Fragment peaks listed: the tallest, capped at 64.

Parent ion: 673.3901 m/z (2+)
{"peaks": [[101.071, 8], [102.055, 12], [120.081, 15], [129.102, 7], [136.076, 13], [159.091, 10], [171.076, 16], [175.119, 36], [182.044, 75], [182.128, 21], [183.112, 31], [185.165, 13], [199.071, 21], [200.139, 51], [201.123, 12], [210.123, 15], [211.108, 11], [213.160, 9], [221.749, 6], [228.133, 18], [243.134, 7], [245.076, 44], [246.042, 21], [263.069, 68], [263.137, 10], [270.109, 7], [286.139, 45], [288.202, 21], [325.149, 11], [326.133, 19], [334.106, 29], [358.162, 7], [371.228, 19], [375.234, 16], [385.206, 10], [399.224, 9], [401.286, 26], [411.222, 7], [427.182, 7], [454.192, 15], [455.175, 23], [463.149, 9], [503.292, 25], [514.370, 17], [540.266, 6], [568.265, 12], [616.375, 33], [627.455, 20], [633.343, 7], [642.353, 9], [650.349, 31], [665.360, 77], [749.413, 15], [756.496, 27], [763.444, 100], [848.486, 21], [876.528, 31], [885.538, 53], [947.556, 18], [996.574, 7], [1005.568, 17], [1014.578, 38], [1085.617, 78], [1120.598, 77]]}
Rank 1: LGDIVVVPATSFK
Assignment confidence: probable
Molecular formula: C63H104N14O18
Precursor error: +0.3 ppm
Intensity explained: 12%
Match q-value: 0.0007
Peak labels: 286.139 is b3; 650.349 is y6; 848.486 is y8; 371.228 is a4; 947.556 is y9; 749.413 is y7; 120.081 is immonium F; 399.224 is b4; 129.102 is y1-H2O
Probable second peptide in the scan: DM(ox)AEEELIILR (2+, m/z 674.34): 175.119 is y1; 263.069 is b2; 288.202 is y2; 334.106 is b3; 401.286 is y3; 463.149 is b4; 514.370 is y4; 627.455 is y5; 756.496 is y6; 885.538 is y7; 1014.578 is y8; 1085.617 is y9

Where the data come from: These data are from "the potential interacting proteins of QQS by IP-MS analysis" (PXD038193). This one is from Arabidopsis thaliana. Sample details: material: anthers; time: flower stage 12-15; genotype: QQS overexpression (35S:QQS-GFP); extract: anti-GFP immunoprecipitation. The proteins had been digested by trypsin. The spectra come from LTQ, and fragmentation was by HCD.